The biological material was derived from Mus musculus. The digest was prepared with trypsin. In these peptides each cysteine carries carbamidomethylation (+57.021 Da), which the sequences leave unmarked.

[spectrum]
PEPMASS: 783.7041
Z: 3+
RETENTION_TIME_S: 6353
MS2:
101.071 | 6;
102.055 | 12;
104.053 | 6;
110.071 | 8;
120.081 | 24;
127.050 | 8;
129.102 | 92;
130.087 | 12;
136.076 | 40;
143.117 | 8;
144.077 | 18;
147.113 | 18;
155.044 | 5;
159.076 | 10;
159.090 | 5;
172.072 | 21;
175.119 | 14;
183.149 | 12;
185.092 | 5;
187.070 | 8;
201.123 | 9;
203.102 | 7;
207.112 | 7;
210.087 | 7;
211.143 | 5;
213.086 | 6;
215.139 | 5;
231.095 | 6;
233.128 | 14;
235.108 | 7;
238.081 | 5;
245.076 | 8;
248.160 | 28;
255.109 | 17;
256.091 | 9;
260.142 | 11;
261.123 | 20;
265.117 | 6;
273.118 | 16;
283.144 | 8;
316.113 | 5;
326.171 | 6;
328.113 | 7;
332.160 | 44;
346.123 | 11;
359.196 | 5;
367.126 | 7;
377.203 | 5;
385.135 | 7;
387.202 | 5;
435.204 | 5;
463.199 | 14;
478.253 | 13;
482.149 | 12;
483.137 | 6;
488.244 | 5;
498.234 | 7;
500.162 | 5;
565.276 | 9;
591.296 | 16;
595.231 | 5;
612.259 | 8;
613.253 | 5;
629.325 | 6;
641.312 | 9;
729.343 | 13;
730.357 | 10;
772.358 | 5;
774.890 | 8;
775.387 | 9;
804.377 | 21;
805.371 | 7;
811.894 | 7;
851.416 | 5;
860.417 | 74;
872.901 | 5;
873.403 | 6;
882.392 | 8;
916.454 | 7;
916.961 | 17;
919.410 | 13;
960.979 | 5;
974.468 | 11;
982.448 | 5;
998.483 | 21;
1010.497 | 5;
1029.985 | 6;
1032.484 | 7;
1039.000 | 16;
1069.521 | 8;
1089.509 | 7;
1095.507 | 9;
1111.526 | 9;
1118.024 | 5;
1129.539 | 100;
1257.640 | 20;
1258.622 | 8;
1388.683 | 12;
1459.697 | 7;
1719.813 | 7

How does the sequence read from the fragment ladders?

The precursor at m/z 783.7041, charge 3+, has a neutral mass of 2348.090 Da.

Series: y; read from: C-terminus; start: water plus a proton (19.018):
y1 147.113: +128.095 = K
y2 248.160: +101.047 = T
y3 377.203: +129.043 = E
y4 478.253: +101.050 = T
y5 641.312: +163.059 = Y
y6 804.377: +163.065 = Y
y7 919.410: +115.033 = D
y8 1032.484: +113.074 = L/I
y9 1129.539: +97.055 = P
y10 1257.640: +128.101 = K
y11 1388.683: +131.043 = M
Between the last y ion and the whole peptide (MH+): 960.41 = an unassigned stretch

b ions in order from the N-terminus, measured from a proton (1.007):
b2 172.072: +171.065 = a gap, perhaps G + N
b3 273.118: +101.046 = T

Across the two ladders, b 273.118 to the complement of y 1388.683: 688.30 = an unassigned stretch

So far the sequence reads [171.065 Da]T[688.30 Da]MKPLDYYTETK, with masses in place of the unread parts. L is written for L/I.

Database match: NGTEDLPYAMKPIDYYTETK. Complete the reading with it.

The gap of 171.065 is NG, calculated 171.064.
The gap of 688.30 is EDLPYA, calculated 688.307.
Peptide mass: 2348.088 Da (calculated).

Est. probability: 0.99
Assigned peaks:
- y9, 1129.539
- y1-H2O, 129.102
- y14²⁺, 860.417
- PYA internal, 332.160
- imm. Y, 136.076
- y2, 248.160
- y6, 804.377
- b2, 172.072
- PY internal, 261.123
- y10, 1257.640
- y1, 147.113
- a2, 144.077
- b3-H2O, 255.109
- y15²⁺, 916.961
- y17²⁺, 1039.000
- PYAMK internal, 591.296
- b3, 273.118
- PY-CO internal, 233.128
- PYAM internal, 463.199
- y4, 478.253
- y7, 919.410
- y11, 1388.683
- y1-NH3, 130.087
- imm. E, 102.055
- LP-CO internal, 183.149
- y16²⁺, 974.468
- TED internal, 346.123
- MK internal, 260.142
- y12²⁺, 730.357
- GT internal, 159.076
- y5, 641.312
- b3-NH3, 256.091
- y9²⁺, 565.276
- y9-H2O, 1111.526
- ED internal, 245.076
- b6-H2O, 612.259
- y12, 1459.697
- TE-CO internal, 203.102
- YA-CO internal, 207.112
- b4-NH3, 385.135
- TED-H2O internal, 328.113
- y14, 1719.813
- YA internal, 235.108
- y8, 1032.484
- y13²⁺, 811.894
- y18²⁺, 1089.509
- y17-H2O²⁺, 1029.985
- imm. M, 104.053
- DLP internal, 326.171
- TE internal, 231.095
- TE-H2O internal, 213.086
- y10²⁺, 629.325
- YT internal, 265.117
- y19²⁺, 1118.024
- y3, 377.203
- b6-NH3, 613.253
- y14-H2O²⁺, 851.416
- b2-NH3, 155.044
- b5-NH3, 500.162
- LP internal, 211.143
- y3-H2O, 359.196